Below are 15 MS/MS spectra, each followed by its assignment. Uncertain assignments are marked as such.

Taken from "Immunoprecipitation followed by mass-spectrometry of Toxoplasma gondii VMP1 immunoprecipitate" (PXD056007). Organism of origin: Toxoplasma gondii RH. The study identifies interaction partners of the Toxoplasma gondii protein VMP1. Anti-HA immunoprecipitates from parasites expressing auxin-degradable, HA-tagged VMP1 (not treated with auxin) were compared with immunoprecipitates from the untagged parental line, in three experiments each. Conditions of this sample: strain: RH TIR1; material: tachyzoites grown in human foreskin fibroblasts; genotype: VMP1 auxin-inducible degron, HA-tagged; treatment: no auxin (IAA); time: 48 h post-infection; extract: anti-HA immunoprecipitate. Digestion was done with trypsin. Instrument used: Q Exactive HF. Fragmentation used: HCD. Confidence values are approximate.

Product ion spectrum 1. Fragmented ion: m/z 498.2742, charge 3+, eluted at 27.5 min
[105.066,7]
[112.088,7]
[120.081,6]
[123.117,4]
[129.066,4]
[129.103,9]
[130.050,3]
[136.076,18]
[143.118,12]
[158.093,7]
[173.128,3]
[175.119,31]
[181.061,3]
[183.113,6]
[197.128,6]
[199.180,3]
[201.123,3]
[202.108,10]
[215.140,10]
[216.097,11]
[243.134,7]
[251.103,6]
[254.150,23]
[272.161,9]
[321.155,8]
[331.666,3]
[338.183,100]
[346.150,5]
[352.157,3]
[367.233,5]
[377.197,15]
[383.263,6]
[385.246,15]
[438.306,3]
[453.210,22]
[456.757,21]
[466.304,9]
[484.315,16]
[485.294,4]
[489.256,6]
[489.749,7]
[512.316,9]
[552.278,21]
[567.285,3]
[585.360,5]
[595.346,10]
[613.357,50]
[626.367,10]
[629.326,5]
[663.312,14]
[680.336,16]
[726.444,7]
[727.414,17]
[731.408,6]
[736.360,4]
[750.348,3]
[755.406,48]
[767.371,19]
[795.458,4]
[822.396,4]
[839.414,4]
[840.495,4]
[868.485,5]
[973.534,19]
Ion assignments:
y1 +R	175.12
y2 +Y	338.18
y3 +D	453.21
y4 +V	552.28
y5 +Q	680.34
y6 +S	767.37
b2 +EK[+14.0157]	272.16
b3 +I	385.25
b4 +V	484.32
b5 +E	613.36
b6 +I	726.44
y1-NH3	158.09
y2-NH3	321.16
y5-NH3	663.31
y5-H2O²⁺	331.67
y6-NH3	750.35
b2-H2O	254.15
b3-H2O	367.23
b4-H2O	466.30
b5-H2O	595.35
b7-H2O	795.46
a5	585.36
internal-IS-CO	173.13
internal-IS-H2O	183.11
internal-IS	201.12
internal-EI-CO	215.14
internal-SQ	216.10
internal-EI	243.13
immonium R-NH3	112.09
immonium Y	136.08
Possible sequences:
* EK[+14.0157]IVEISQVDYR, 50%
* E[+14.0157]KIVEISQVDYR, 40%
Protein: Alveolin domain containing intermediate filament IMC4 (BN1205_024040, A0A0F7UX90)

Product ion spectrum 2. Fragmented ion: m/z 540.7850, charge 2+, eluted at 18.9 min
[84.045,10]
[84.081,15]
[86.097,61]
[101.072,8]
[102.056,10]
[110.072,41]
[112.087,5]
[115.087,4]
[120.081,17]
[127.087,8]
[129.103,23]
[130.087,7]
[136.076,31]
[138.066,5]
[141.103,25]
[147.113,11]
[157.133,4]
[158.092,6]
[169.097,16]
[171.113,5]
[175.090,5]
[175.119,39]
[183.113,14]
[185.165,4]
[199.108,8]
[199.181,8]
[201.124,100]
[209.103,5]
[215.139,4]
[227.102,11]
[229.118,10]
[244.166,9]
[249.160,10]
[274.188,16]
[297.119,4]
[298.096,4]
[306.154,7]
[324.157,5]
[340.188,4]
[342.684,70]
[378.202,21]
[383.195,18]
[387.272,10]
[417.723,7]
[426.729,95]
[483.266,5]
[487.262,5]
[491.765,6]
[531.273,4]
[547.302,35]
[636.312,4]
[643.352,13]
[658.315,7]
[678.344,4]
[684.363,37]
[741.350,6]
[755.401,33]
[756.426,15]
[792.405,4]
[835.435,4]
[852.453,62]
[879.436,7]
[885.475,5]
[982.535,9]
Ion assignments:
y1 +R	175.12
y2 +V	274.19
y3 +L	387.27
y4 +C[+57.0215]	547.30
y5 +H	684.36
y5²⁺	342.68
y6 +A	755.40
y6²⁺	378.20
y7 +P	852.45
y7²⁺	426.73
b2 +DL	229.12
y1-NH3	158.09
a2	201.12
internal-PA-CO	141.10
internal-PA	169.10
internal-AH	209.10
internal-HC[+57.0215]	298.10
internal-PAH	306.15
internal-PAHC[+57.0215]LV	678.34
immonium L/I	86.10
immonium H	110.07
immonium R-NH3	112.09
Possible sequences:
* DLPAHC[+57.0215]LVR, 99%
Modified residues: carbamidomethylation on C6
Error: +0.8 ppm
Protein: Dipeptidyl peptidase 1 (BN1205_055330, B9QIL3)

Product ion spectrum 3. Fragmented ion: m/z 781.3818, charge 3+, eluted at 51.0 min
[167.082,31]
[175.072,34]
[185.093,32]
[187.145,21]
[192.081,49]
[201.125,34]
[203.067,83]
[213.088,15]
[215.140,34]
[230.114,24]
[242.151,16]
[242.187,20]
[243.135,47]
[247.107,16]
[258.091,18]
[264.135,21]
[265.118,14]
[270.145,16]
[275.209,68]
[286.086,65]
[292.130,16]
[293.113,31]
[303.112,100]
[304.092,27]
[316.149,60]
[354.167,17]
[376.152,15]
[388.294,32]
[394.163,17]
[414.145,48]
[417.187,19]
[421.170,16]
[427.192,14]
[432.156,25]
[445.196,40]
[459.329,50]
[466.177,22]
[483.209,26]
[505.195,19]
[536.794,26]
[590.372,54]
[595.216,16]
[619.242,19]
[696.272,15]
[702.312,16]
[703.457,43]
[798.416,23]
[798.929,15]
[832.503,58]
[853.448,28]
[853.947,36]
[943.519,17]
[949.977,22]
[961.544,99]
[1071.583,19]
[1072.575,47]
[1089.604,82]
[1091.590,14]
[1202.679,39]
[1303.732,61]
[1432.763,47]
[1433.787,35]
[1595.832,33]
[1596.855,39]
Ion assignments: none
Possible sequences: not identified

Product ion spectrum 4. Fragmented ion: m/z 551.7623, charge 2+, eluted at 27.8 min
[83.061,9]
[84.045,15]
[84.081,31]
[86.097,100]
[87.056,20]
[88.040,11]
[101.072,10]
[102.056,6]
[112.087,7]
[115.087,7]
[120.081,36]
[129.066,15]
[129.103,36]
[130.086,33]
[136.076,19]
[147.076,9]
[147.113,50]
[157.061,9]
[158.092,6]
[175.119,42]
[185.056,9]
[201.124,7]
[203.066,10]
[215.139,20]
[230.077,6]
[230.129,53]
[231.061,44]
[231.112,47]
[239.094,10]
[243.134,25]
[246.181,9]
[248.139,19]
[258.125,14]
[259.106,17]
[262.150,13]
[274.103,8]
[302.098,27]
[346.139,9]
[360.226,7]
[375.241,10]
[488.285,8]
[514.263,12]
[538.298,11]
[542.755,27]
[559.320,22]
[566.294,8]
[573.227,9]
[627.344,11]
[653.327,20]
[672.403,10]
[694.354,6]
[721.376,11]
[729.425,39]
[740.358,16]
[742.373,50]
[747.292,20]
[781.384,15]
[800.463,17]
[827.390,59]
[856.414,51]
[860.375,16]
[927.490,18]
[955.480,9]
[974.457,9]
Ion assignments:
y1 +R	175.12
y2 +S	262.15
y4 +YL	538.30
y5 +S[+27.9949]	653.33
y6 +S	740.36
y7 +S	827.39
y8 +F	974.46
y1-NH3	158.09
b2-H2O	258.13
b2-NH3	259.11
b3-NH3	346.14
a1	101.07
a2	248.14
parent-H2O²⁺	542.76
immonium Q-NH3	84.05
immonium L/I	86.10
immonium R-NH3	112.09
immonium F	120.08
immonium Y	136.08
Possible sequences:
* QFSSS[+27.9949]YLSR, 85%
* something unlisted, 15%
Modified residues: formylation on S5
Error: +0.9 ppm
Protein: Keratin, type I cytoskeletal 9 (KRT9, P35527)

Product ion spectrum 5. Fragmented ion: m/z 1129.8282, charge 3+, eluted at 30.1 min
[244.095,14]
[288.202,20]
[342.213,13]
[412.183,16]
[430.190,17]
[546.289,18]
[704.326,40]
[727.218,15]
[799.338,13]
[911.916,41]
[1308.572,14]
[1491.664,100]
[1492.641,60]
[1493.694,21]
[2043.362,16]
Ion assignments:
y6	704.33
y14	1491.66
y17²⁺ +LSM	911.92
b2 +QD	244.10
b4-H2O	412.18
Possible sequences:
* QDSVPSSDMPTSTETLSMPSSAESQTPESTDR selected as M+2, 60%
* something unlisted, 40%

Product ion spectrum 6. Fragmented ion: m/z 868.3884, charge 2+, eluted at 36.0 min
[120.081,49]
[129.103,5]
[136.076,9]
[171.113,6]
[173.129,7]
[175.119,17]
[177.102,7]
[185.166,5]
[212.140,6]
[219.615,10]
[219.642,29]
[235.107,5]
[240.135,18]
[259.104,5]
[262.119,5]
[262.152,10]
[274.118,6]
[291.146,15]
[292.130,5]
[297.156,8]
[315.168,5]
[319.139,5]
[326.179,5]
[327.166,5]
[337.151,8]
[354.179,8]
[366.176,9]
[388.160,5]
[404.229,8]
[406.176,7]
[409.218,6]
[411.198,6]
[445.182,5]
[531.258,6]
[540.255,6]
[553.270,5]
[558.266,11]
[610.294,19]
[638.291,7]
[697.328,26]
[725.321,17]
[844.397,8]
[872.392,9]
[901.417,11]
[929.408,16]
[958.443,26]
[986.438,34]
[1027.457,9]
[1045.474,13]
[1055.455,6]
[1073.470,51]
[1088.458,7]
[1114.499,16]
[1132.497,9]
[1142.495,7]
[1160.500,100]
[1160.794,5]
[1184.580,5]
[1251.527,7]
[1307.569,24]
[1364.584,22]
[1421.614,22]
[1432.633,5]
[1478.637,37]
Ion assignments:
y1 +R	175.12
y2 +S	262.15
y3 +F	409.22
y5 +GS	553.27
y6 +G	610.29
y7 +S	697.33
y8 +F	844.40
y9 +G	901.42
y10 +G	958.44
y11 +S[+27.9949]	1073.47
y12 +S	1160.50
y13 +F	1307.57
y14 +G	1364.58
y15 +G	1421.61
y16 +G	1478.64
b4	315.17
y11-H2O	1055.46
y12-H2O	1142.50
b3-H2O	240.14
b4-H2O	297.16
b5-H2O	354.18
b6-H2O	411.20
b7-H2O	558.27
internal-LG	171.11
internal-FS	235.11
internal-GGF	262.12
internal-GFS-H2O	274.12
internal-GFS	292.13
internal-GGGF	319.14
immonium F	120.08
Possible sequences:
* GSLGGGFSS[+27.9949]GGFSGGSFSR, 35%
* GSLGGGFSSGGFS[+27.9949]GGSFSR, 30%
* GSLGGGFS[+27.9949]SGGFSGGSFSR, 20%
* something unlisted, 15%
Protein: Keratin, type I cytoskeletal 10 (KRT10, P13645)

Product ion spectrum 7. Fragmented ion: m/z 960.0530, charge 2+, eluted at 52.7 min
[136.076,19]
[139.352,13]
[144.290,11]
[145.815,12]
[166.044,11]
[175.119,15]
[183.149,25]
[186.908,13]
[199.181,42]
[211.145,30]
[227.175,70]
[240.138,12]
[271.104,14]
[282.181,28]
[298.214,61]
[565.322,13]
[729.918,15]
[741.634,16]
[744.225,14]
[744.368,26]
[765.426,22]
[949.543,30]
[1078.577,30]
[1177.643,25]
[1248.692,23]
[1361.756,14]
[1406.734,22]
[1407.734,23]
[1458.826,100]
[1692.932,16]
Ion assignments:
y6	765.43
y8 +AL	949.54
y9 +E	1078.58
y10 +V	1177.64
y11 +A	1248.69
y12 +I	1361.76
y13 +P	1458.83
y13²⁺	729.92
y15 +AY	1692.93
b2 +LI	227.18
b3 +A	298.21
a2	199.18
internal-PI-CO	183.15
internal-PI	211.15
internal-PIA	282.18
immonium Y	136.08
Possible sequences:
* LIAYPIAVEALS[+27.9949]LIYNK, 85%
* something unlisted, 15%
Modified residues: formylation on S12
Error: +5.2 ppm
Protein: Maltose/maltodextrin-binding periplasmic protein (malE, P0AEX9)

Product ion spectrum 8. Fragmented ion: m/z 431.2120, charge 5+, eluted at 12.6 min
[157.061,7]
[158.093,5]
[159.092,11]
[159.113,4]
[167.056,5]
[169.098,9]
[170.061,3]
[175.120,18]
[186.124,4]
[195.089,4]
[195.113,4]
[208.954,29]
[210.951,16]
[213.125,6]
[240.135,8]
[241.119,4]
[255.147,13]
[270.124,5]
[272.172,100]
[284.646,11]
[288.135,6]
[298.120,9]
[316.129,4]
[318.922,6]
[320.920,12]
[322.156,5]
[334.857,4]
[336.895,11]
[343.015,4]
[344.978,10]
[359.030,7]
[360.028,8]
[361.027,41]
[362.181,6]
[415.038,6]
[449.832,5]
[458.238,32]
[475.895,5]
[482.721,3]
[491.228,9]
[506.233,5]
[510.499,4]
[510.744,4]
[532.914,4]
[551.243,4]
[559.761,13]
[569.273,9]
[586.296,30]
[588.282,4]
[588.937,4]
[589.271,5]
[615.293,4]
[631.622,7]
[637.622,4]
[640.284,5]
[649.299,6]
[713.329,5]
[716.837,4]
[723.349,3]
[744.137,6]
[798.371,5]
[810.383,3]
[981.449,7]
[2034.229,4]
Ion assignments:
y1 +R	175.12
y2 +P	272.17
y4 +GE	458.24
y5 +Q	586.30
y6 +H	723.35
y6²⁺	362.18
y7 +S	810.38
y9 +GN	981.45
y9²⁺	491.23
y10²⁺ +H	559.76
y12²⁺ +E[+57.0215]K	716.84
y13²⁺ +Y	798.37
y15³⁺ +EW	637.62
y1-NH3	158.09
y2-NH3	255.15
y5-NH3	569.27
y5-H2O²⁺	284.65
y9-NH3²⁺	482.72
y10-NH3²⁺	551.24
y11-NH3²⁺	615.29
internal-HG	195.09
internal-EW-CO	288.14
internal-EW-H2O	298.12
internal-EW	316.13
immonium W	159.09
Possible sequences:
* IKEWYE[+57.0215]KHGNSHQGEPR, 40%
* IKEWYEK[+57.0215]HGNSHQGEPR, 35%
* something unlisted, 25%

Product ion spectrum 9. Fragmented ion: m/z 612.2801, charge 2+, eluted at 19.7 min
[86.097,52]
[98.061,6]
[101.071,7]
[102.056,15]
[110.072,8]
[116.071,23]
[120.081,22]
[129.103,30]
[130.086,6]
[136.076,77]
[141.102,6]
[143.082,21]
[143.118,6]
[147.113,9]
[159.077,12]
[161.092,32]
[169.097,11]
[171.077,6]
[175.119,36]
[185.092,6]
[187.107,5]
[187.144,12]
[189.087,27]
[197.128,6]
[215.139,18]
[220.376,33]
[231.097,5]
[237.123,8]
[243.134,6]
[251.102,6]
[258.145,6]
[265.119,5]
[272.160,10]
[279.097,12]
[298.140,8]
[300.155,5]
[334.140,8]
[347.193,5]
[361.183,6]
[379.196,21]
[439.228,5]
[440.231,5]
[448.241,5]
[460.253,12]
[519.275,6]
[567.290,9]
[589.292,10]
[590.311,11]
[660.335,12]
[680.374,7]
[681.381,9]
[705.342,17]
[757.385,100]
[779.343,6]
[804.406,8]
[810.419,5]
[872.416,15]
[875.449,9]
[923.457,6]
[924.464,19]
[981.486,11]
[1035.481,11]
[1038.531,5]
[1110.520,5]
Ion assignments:
y1 +R	175.12
y3 +AD	361.18
y4 +V	460.25
y5 +E	589.29
y6 +A	660.34
y7 +P	757.39
y7²⁺	379.20
y8 +D	872.42
y9 +Y	1035.48
b2 +ST	189.09
b2-H2O	171.08
b3-H2O	334.14
a2	161.09
internal-PA-CO	141.10
internal-PA	169.10
internal-TY-CO	237.12
internal-YD-CO	251.10
internal-TY	265.12
internal-YD	279.10
internal-PAE	298.14
internal-AEV	300.16
immonium E	102.06
immonium Y	136.08
Possible sequences:
* STYDPAEVADR, 99%
Modified residues: none
Error: -0.8 ppm

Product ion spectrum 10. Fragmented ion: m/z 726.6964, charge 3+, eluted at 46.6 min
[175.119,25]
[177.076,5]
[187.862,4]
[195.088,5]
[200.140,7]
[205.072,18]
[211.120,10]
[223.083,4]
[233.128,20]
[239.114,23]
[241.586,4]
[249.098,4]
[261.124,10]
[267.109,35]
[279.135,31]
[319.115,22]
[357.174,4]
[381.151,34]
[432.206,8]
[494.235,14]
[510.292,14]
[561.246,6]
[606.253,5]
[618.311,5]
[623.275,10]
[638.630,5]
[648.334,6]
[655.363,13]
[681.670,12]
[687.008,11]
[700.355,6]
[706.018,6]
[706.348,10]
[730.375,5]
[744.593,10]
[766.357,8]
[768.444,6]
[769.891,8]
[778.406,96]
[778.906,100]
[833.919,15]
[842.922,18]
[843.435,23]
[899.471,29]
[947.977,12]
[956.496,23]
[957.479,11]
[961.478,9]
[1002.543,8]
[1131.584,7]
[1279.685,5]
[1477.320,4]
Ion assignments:
y1 +R	175.12
y8²⁺	510.29
y12²⁺	778.41
y13²⁺ +E	842.92
y14²⁺ +L	899.47
y15²⁺ +N	956.50
b2 +[+27.9949]-TH	267.11
b3 +N	381.15
b4 +L	494.24
b5 +E	623.28
y5-NH3	655.36
y6-NH3	768.44
y8-NH3	1002.54
y9-NH3	1131.58
y12-NH3²⁺	769.89
y13-H2O²⁺	833.92
y15-NH3²⁺	947.98
b2-H2O	249.10
b5-NH3	606.25
a2	239.11
internal-PY-CO	233.13
internal-PY	261.12
internal-NLE	357.17
y12²⁺+i	778.91
Possible sequences:
* [+27.9949]-THNLEPYFESFINNLRR, 35%
* something unlisted, 65%

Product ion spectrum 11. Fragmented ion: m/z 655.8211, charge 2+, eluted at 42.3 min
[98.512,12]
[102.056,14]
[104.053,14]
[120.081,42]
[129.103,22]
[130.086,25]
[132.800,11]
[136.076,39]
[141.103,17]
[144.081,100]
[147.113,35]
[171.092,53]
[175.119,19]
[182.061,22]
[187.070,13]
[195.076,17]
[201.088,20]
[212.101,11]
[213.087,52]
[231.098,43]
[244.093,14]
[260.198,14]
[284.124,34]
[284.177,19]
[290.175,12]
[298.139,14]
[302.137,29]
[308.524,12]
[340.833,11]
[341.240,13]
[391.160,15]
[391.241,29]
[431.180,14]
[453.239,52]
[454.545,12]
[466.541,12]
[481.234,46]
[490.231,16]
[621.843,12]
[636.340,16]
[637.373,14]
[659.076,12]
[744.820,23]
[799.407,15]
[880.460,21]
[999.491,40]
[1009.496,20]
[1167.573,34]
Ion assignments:
y1 +K	147.11
y2 +L	260.20
y3 +M	391.24
y5 +FV	637.37
y7 +NE	880.46
y8 +E	1009.50
b2 +[+27.9949]-TT	231.10
b3 +A	302.14
b4 +E	431.18
y1-H2O	129.10
y1-NH3	130.09
b2-H2O	213.09
b3-H2O	284.12
a1	102.06
internal-NEF	391.16
internal-NEFV	490.23
immonium M	104.05
immonium F	120.08
Possible sequences:
* [+27.9949]-TTAENEFVMLK, 70%
* TT[+27.9949]AENEFVMLK, 10%
* T[+27.9949]TAENEFVMLK, 5%
Protein: Keratin, type II cytoskeletal 5 (KRT5, P13647)

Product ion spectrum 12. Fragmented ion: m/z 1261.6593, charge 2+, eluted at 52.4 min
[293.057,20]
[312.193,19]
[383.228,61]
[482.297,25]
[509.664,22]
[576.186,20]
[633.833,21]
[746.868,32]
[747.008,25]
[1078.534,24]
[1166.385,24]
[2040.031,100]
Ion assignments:
y10	1078.53
y18	2040.03
b3 +TPL	312.19
b4 +A	383.23
b5 +V	482.30
Possible sequences:
* TPLAVPAELFYQLSLAC[+57.0215]LSGNTR selected as M+1, 60%
* something unlisted, 40%

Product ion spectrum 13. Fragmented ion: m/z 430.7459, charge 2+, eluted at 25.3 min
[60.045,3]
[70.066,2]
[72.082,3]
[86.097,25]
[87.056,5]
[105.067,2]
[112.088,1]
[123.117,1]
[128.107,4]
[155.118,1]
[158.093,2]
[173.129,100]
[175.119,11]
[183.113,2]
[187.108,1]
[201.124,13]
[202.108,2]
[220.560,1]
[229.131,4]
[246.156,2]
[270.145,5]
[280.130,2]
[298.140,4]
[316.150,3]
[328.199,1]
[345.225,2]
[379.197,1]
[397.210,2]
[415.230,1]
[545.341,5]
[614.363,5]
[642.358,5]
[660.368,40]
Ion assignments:
y1 +R	175.12
y2 +A	246.16
y3 +V	345.23
y5 +IS	545.34
y6 +S[+27.9949]	660.37
b2 +SI	201.12
b3 +S[+27.9949]	316.15
y1-NH3	158.09
y2-NH3	229.13
y3-NH3	328.20
y4-NH3	415.23
y6-H2O	642.36
b2-H2O	183.11
b3-H2O	298.14
a1	60.05
a2	173.13
internal-SV	187.11
immonium V	72.08
immonium L/I	86.10
immonium R-NH3	112.09
Possible sequences:
* SIS[+27.9949]ISVAR, 90%
Modified residues: formylation on S3
Error: +1.1 ppm
Protein: Keratin, type II cytoskeletal 1 (KRT1, P04264)

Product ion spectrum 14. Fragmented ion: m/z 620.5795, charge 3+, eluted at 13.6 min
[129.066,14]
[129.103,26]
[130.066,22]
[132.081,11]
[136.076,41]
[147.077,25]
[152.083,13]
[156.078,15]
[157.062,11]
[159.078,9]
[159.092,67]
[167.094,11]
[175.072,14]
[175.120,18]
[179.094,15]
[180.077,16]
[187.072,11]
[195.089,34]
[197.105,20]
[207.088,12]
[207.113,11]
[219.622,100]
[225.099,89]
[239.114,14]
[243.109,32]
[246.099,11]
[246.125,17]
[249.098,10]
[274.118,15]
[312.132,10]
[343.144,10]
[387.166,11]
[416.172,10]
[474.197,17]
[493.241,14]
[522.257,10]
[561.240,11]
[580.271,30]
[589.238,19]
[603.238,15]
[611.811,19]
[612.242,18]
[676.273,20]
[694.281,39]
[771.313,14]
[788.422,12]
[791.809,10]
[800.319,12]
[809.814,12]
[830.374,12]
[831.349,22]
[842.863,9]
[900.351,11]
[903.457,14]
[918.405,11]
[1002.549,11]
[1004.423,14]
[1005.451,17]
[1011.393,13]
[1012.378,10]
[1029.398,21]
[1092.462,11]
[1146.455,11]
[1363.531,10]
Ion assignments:
y2 +HS	243.11
y4 +SG	387.17
y5 +S	474.20
y7 +GY	694.28
y8 +H	831.35
y8²⁺	416.17
y11 +GEE	1146.46
b2 +HS	225.10
b3 +S	312.13
b7	771.31
b8 +E	900.35
b9 +E	1029.40
b11²⁺ +HG	612.24
y7-H2O	676.27
b2-H2O	207.09
b9-H2O	1011.39
b11-H2O²⁺	603.24
b15-H2O²⁺	800.32
a2	197.11
internal-SS-CO	147.08
internal-SS-H2O	157.06
internal-EG-CO	159.08
internal-HG-CO	167.09
internal-SS	175.07
internal-EG	187.07
internal-HG	195.09
internal-SW-CO	246.13
internal-SW	274.12
immonium Y	136.08
immonium W	159.09
Possible sequences:
* HSSWSEGEEHGYSSGHS, 99%
Modified residues: none
Error: +1.3 ppm
Protein: Filaggrin-2 (FLG2, Q5D862)

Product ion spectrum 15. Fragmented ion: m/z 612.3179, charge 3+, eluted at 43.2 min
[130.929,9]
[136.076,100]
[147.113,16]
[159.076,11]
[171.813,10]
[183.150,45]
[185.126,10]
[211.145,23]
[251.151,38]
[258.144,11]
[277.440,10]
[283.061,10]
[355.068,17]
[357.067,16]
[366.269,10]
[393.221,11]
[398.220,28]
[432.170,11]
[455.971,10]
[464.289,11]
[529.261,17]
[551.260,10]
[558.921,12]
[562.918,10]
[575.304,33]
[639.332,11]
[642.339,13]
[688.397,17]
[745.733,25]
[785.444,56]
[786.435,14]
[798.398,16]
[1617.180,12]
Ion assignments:
y1 +K	147.11
y5	575.30
y6 +I	688.40
y7 +P	785.44
y7²⁺	393.22
b2 +IH	251.15
b3 +F	398.22
b4 +M	529.26
b5 +L	642.34
y2-H2O	258.14
b7-H2O	798.40
internal-PI-CO	183.15
internal-PI	211.15
immonium Y	136.08
Possible sequences:
* IHFMLSSYAPIIS[+27.9949]AEK, 85%
* something unlisted, 15%
Modified residues: formylation on S13
Error: -0.9 ppm
Protein: Tubulin alpha chain (P10873)